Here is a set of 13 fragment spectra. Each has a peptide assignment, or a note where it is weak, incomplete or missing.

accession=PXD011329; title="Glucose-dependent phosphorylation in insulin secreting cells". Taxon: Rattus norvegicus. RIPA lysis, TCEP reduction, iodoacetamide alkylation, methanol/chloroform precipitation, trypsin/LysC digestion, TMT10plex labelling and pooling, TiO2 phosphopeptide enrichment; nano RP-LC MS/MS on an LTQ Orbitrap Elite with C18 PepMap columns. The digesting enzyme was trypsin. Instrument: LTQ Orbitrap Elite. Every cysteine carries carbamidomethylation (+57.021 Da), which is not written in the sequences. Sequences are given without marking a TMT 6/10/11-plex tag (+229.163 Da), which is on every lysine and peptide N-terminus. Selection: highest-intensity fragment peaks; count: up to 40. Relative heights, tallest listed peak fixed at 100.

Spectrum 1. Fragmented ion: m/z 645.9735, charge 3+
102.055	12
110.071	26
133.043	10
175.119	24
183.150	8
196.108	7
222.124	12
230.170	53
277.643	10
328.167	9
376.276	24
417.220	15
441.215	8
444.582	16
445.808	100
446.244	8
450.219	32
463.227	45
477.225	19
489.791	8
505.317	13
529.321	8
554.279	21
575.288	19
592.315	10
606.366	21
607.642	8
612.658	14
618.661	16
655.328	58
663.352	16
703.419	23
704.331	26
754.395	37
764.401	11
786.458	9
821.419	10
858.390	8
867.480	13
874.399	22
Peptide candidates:
1) SEEETS(ph)PLVTHQNR | 0.75
2) SEEET(ph)SPLVTHQNR | 0.20
Protein: Amino acid transporter (Slc1a4, A6JQ21)
Interpreted peaks under the best match: 175.119 is y1, 417.220 is y3, 554.279 is y4, 277.643 is y4²⁺, 655.328 is y5, 328.167 is y5²⁺, 754.395 is y6, 867.480 is y7, 446.244 is b2, 575.288 is b3, 704.331 is b4, 874.399 is b6-H3PO4, 102.055 is immonium E, 110.071 is immonium H, 230.170 is intact tag

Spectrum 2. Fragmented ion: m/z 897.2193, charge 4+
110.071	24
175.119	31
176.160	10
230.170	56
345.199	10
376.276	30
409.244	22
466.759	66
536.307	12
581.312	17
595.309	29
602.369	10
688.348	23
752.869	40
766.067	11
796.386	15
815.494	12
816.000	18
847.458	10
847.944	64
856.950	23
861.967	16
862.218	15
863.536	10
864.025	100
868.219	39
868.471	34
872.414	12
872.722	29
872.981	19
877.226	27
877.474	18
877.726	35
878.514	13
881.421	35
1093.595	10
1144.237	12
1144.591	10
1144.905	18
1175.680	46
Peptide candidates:
1) DKDDQEWESTS(ph)PPKPTVYISGVIAR | 0.90
2) DKDDQEWEST(ph)SPPKPTVYISGVIAR | 0.05
Elemental formula: C148[13C]12H253N35[15N]3O52P
Theoretical neutral mass: 3584.8372 Da
Precursor mass error: +3.0 ppm
Matched intensity: 53%
Protein: Death-associated protein 1 (Dap, Q9QX67)
Interpreted peaks under the best match: 175.119 is y1, 878.514 is y8, 1175.680 is y11, 815.494 is y13²⁺, 864.025 is y14²⁺, 345.199 is b1, 409.244 is b3²⁺, 466.759 is b4²⁺, 595.309 is b6²⁺, 688.348 is b7²⁺, 752.869 is b8²⁺, 796.386 is b9²⁺, 881.421 is b11-H3PO4²⁺, 872.722 is parent-H3PO4⁴⁺, 230.170 is intact tag, 816.000 is y13²⁺ isotope

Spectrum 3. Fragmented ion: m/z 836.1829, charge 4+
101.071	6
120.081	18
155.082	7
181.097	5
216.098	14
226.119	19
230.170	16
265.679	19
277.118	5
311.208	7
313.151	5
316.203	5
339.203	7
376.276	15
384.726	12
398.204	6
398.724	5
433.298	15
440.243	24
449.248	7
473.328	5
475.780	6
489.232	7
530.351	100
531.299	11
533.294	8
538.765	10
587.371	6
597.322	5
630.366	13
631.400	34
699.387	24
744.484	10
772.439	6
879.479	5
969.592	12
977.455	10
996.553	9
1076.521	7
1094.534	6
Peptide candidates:
1) TEAVS(ph)PTVSQLSAVFENSESPGAITPGK | 0.90
Elemental formula: C137[13C]8H236N33[15N]2O52P
Theoretical neutral mass: 3340.6845 Da
Precursor mass error: +5.4 ppm
Matched intensity: 76%
Protein: Neurabin-1 (Ppp1r9a, O35867)
Interpreted peaks: 376.276 is y1, 433.298 is y2, 530.351 is y3, 265.679 is y3²⁺, 631.400 is y4, 316.203 is y4²⁺, 744.484 is y5, 969.592 is y8, 531.299 is b3, 630.366 is b4, 1094.534 is b8, 699.387 is b5-H3PO4, 977.455 is b7-H2O, 996.553 is b8-H3PO4, 1076.521 is b8-H2O, 155.082 is int(PG), 216.098 is int(SQ), 226.119 is int(PGA), 277.118 is int(FE), 313.151 is int(SPGA), 339.203 is int(PGAI), 101.071 is immonium Q, 120.081 is immonium F, 230.170 is intact tag

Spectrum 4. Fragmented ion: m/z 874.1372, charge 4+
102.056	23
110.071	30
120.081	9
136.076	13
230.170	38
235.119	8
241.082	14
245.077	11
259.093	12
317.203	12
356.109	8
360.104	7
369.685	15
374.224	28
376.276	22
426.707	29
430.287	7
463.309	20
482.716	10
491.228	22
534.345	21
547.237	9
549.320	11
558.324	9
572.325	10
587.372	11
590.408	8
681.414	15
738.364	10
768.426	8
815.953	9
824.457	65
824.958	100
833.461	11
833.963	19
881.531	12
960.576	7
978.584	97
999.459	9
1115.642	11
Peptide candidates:
1) SGPTS(ph)DNEEEDDEEDGSYLHPSLFASK | 0.85
2) something unlisted | 0.15
Elemental formula: C139[13C]8H220N33[15N]2O61P
Theoretical neutral mass: 3492.5136 Da
Precursor mass error: +1.8 ppm
Matched intensity: 58%
Protein: Splicing factor, suppressor of white-apricot homolog (Sfswap, D3ZTQ1)
Interpreted peaks: 376.276 is y1, 463.309 is y2, 534.345 is y3, 681.414 is y4, 881.531 is y6, 978.584 is y7, 1115.642 is y8, 558.324 is y8²⁺, 768.426 is y12²⁺, 317.203 is b1, 374.224 is b2, 572.325 is b4, 960.576 is y7-H2O, 549.320 is y8-H2O²⁺, 999.459 is b8-H3PO4, 235.119 is int(HP), 241.082 is int(EE-H2O), 245.077 is int(ED), 259.093 is int(EE), 360.104 is int(EDD), 102.056 is immonium E, 110.071 is immonium H, 120.081 is immonium F, 136.076 is immonium Y, 230.170 is intact tag

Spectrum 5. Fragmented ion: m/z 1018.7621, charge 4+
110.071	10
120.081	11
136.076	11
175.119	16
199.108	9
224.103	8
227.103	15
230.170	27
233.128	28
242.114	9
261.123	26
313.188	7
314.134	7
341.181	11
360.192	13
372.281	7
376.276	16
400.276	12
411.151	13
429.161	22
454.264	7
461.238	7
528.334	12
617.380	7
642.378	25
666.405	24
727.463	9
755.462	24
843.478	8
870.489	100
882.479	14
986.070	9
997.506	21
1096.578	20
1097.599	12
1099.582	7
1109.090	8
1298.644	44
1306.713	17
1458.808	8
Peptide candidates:
1) GIQNIDPESDPYVTPGSVLGGTATS(ph)PIVDTDHQLLR | 0.50
2) GIQNIDPESDPYVT(ph)PGSVLGGTATSPIVDTDHQLLR | 0.15
3) GIQNIDPESDPYVTPGS(ph)VLGGTATSPIVDTDHQLLR | 0.10
4) GIQNIDPESDPYVTPGSVLGGT(ph)ATSPIVDTDHQLLR | 0.05
5) something unlisted | 0.20
Interpreted peaks under the best match: 175.119 is y1, 666.405 is y5, 882.479 is y7, 997.506 is y8, 1306.713 is y11, 400.276 is b2, 528.334 is b3, 642.378 is b4, 755.462 is b5, 870.489 is b6, 1096.578 is b8, 1298.644 is b10, 372.281 is a2, 727.463 is a5, 199.108 is int(TP), 224.103 is int(PGS-H2O), 227.103 is int(PE), 233.128 is int(PY-CO), 242.114 is int(PGS), 261.123 is int(PY), 314.134 is int(PES), 341.181 is int(PGSV), 360.192 is int(PYV), 429.161 is int(DPES), 454.264 is int(PGSVL), 461.238 is int(PYVT), 110.071 is immonium H, 136.076 is immonium Y, 230.170 is intact tag

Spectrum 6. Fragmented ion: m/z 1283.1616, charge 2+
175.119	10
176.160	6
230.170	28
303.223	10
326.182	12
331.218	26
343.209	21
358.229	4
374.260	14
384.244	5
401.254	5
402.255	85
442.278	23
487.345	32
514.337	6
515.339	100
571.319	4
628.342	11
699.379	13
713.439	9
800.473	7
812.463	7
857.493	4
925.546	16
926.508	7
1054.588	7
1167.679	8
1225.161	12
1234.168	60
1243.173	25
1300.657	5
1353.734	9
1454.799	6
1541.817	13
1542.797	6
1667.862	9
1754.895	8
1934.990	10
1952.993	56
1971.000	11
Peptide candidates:
1) TALPTSGS(ph)STGELELLAGEVPAR | 0.95
Elemental formula: C104[13C]4H183N27[15N]O41P
Theoretical neutral mass: 2564.2938 Da
Precursor mass error: +5.8 ppm
Matched intensity: 88%
Protein: Epsin-1 (Epn1, O88339)
Interpreted peaks: 175.119 is y1, 343.209 is y3, 442.278 is y4, 571.319 is y5, 628.342 is y6, 699.379 is y7, 812.463 is y8, 925.546 is y9, 1054.588 is y10, 1167.679 is y11, 1353.734 is y13, 1541.817 is y15, 331.218 is b1, 402.255 is b2, 515.339 is b3, 713.439 is b5, 800.473 is b6, 857.493 is b7, 326.182 is y3-NH3, 1667.862 is y17-H3PO4, 1754.895 is y18-H3PO4, 1952.993 is y20-H3PO4, 384.244 is b2-H2O, 926.508 is b8-H3PO4, 1300.657 is b12-H3PO4, 1542.797 is b14-H3PO4, 303.223 is a1, 374.260 is a2, 487.345 is a3, 1234.168 is parent-H3PO4²⁺, 230.170 is intact tag

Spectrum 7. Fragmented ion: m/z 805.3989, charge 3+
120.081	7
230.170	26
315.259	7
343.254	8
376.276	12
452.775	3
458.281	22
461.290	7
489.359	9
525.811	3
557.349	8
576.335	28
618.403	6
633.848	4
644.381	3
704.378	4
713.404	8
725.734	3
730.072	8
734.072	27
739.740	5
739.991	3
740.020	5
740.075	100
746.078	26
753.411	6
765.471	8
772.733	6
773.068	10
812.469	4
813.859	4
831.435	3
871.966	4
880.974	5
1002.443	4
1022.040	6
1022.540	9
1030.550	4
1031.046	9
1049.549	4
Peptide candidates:
1) LDVSS(ph)VAS(ph)DTERFELK | 0.95
Elemental formula: C93[13C]8H168N22[15N]2O39P2
Theoretical neutral mass: 2413.1585 Da
Precursor mass error: +6.8 ppm
Matched intensity: 45%
Protein: Lipopolysaccharide-responsive and beige-like anchor protein (Lrba, A0A0G2JYR4)
Interpreted peaks: 376.276 is y1, 489.359 is y2, 618.403 is y3, 765.471 is y4, 461.290 is y5²⁺, 525.811 is y6²⁺, 576.335 is y7²⁺, 633.848 is y8²⁺, 343.254 is b1, 458.281 is b2, 557.349 is b3, 644.381 is b4, 452.775 is y5-NH3²⁺, 753.411 is y11-H3PO4²⁺, 713.404 is b5-H3PO4, 812.469 is b6-H3PO4, 315.259 is a1, 772.733 is parent-H3PO4³⁺, 120.081 is immonium F, 230.170 is intact tag, 773.068 is parent-H3PO4³⁺ isotope

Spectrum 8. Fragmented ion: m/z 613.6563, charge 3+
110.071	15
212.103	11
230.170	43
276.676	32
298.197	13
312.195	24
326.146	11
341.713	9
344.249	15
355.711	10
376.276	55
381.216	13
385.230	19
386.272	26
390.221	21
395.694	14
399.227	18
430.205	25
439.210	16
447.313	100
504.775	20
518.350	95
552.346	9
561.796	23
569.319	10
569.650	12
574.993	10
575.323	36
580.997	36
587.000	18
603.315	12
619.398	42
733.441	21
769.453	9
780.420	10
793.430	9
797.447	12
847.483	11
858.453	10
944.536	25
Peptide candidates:
1) RPS(ph)ASSPNNTAAK | 0.98
Elemental formula: C68[13C]8H130N21[15N]2O27P
Theoretical neutral mass: 1837.9453 Da
Precursor mass error: +1.0 ppm
Matched intensity: 71%
Interpreted peaks: 376.276 is y1, 447.313 is y2, 518.350 is y3, 619.398 is y4, 733.441 is y5, 847.483 is y6, 944.536 is y7, 386.272 is b1, 552.346 is b3-H3PO4, 276.676 is b3-H3PO4²⁺, 312.195 is b4-H3PO4²⁺, 355.711 is b5-H3PO4²⁺, 395.694 is b5-H2O²⁺, 797.447 is b6-H3PO4, 399.227 is b6-H3PO4²⁺, 439.210 is b6-H2O²⁺, 504.775 is b8-H3PO4²⁺, 561.796 is b9-H3PO4²⁺, 580.997 is parent-H3PO4³⁺, 212.103 is int(PN), 326.146 is int(PNN), 230.170 is intact tag

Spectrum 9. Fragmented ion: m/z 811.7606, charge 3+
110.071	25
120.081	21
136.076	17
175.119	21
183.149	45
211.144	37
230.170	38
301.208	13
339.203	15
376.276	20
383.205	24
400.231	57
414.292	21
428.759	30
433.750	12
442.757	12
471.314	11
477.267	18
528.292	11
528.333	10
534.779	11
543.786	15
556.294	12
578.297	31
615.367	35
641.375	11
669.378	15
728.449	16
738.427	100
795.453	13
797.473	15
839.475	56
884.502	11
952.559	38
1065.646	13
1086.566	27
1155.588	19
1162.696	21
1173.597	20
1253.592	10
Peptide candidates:
1) ALGGSLS(ph)SSDSPLLTPLQPGAR | 0.70
2) ALGGSLSS(ph)SDSPLLTPLQPGAR | 0.20
Protein: Potassium/sodium hyperpolarization-activated cyclic nucleotide-gated channel 4 (Hcn4, Q9JKA7)
Interpreted peaks under the best match: 175.119 is y1, 400.231 is y4, 528.292 is y5, 641.375 is y6, 738.427 is y7, 839.475 is y8, 952.559 is y9, 1065.646 is y10, 1162.696 is y11, 301.208 is b1, 414.292 is b2, 471.314 is b3, 528.333 is b4, 615.367 is b5, 728.449 is b6, 383.205 is y4-NH3, 797.473 is b7-H3PO4, 884.502 is b8-H3PO4, 1086.566 is b10-H3PO4, 1173.597 is b11-H3PO4, 183.149 is int(PL-CO), 211.144 is int(PL), 339.203 is int(PLQ), 230.170 is intact tag

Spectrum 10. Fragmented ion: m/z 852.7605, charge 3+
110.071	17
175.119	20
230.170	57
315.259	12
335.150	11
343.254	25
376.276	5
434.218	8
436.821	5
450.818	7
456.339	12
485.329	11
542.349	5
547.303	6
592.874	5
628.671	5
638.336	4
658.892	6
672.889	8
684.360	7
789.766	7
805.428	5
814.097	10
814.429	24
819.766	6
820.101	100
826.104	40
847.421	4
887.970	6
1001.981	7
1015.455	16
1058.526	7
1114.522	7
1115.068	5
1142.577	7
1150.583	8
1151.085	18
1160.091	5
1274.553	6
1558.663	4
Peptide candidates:
1) LISKS(ph)NTCVGCNHLVCR | 0.95
Elemental formula: C97[13C]8H181N30[15N]2O33PS3
Theoretical neutral mass: 2555.2578 Da
Precursor mass error: +0.7 ppm
Matched intensity: 69%
Protein: Synaptotagmin-like protein 4 (Sytl4, Q8VHQ7)
Interpreted peaks: 175.119 is y1, 335.150 is y2, 434.218 is y3, 547.303 is y4, 684.360 is y5, 1015.455 is y8, 1114.522 is y9, 1274.553 is y10, 343.254 is b1, 456.339 is b2, 450.818 is b4²⁺, 1558.663 is y13-H3PO4, 1001.981 is y15-H3PO4²⁺, 1058.526 is y16-H3PO4²⁺, 485.329 is b5-H3PO4²⁺, 542.349 is b6-H3PO4²⁺, 592.874 is b7-H3PO4²⁺, 672.889 is b8-H3PO4²⁺, 887.970 is b12-H3PO4²⁺, 315.259 is a1, 820.101 is parent-H3PO4³⁺, 110.071 is immonium H, 230.170 is intact tag

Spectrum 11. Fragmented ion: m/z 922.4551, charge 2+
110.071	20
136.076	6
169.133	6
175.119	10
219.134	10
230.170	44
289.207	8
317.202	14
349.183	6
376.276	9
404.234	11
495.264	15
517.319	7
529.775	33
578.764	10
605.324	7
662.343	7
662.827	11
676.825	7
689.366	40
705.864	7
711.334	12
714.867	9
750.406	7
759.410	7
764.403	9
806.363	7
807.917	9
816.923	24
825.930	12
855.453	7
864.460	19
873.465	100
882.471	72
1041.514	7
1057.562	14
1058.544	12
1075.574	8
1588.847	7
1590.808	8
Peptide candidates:
1) SSLGDGSRS(ph)PVSSVSL | 0.95
Elemental formula: C70[13C]4H128N20[15N]O31P
Theoretical neutral mass: 1842.8927 Da
Precursor mass error: +1.6 ppm
Matched intensity: 57%
Interpreted peaks: 219.134 is y2, 317.202 is b1, 404.234 is b2, 517.319 is b3, 689.366 is b5, 495.264 is b8²⁺, 578.764 is b9²⁺, 676.825 is b11²⁺, 1057.562 is y11-H3PO4, 1058.544 is b9-H3PO4, 529.775 is b9-H3PO4²⁺, 711.334 is b12-H2O²⁺, 714.867 is b13-H3PO4²⁺, 764.403 is b14-H3PO4²⁺, 807.917 is b15-H3PO4²⁺, 289.207 is a1, 873.465 is parent-H3PO4²⁺, 230.170 is intact tag

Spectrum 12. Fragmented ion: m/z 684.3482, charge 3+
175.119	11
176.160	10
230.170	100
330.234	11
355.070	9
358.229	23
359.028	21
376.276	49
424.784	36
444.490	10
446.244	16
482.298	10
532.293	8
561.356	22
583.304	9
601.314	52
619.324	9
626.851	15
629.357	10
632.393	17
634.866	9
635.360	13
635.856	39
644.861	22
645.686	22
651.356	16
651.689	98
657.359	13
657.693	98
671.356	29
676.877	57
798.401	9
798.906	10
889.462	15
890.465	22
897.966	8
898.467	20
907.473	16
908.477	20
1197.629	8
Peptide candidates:
1) QSSS(ph)PYEDKDK | 0.95
Elemental formula: C77[13C]12H143N17[15N]3O32P
Theoretical neutral mass: 2050.0229 Da
Precursor mass error: -0.0 ppm
Matched intensity: 45%
Interpreted peaks: 376.276 is y1, 424.784 is y3²⁺, 482.298 is y4²⁺, 676.877 is y7²⁺, 358.229 is b1, 532.293 is b3, 601.314 is b4-H3PO4, 330.234 is a1, 651.689 is parent-H3PO4³⁺, 230.170 is intact tag

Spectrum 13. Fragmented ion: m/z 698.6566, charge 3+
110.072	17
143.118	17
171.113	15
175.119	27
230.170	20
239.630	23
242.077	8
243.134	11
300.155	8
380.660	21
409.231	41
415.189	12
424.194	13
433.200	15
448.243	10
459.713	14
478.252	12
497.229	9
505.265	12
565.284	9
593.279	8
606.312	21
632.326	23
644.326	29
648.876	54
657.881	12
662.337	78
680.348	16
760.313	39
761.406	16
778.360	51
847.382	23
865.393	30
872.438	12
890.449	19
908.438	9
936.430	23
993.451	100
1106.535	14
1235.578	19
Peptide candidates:
1) SMGTGDSAGLEVPSS(ph)PHR | 0.98
Elemental formula: C80[13C]4H138N24[15N]O33PS
Theoretical neutral mass: 2092.9452 Da
Precursor mass error: +1.3 ppm
Matched intensity: 75%
Interpreted peaks: 175.119 is y1, 409.231 is y3, 760.313 is y6, 380.660 is y6²⁺, 448.243 is b2, 505.265 is b3, 606.312 is b4, 778.360 is b6, 865.393 is b7, 936.430 is b8, 993.451 is b9, 1106.535 is b10, 1235.578 is b11, 478.252 is y4-H3PO4, 239.630 is y4-H3PO4²⁺, 565.284 is y5-H3PO4, 662.337 is y6-H3PO4, 761.406 is y7-H3PO4, 890.449 is y8-H3PO4, 847.382 is b7-H2O, 908.438 is a8, 143.118 is int(GL-CO), 171.113 is int(GL), 243.134 is int(LE), 300.155 is int(GLE), 110.072 is immonium H, 230.170 is intact tag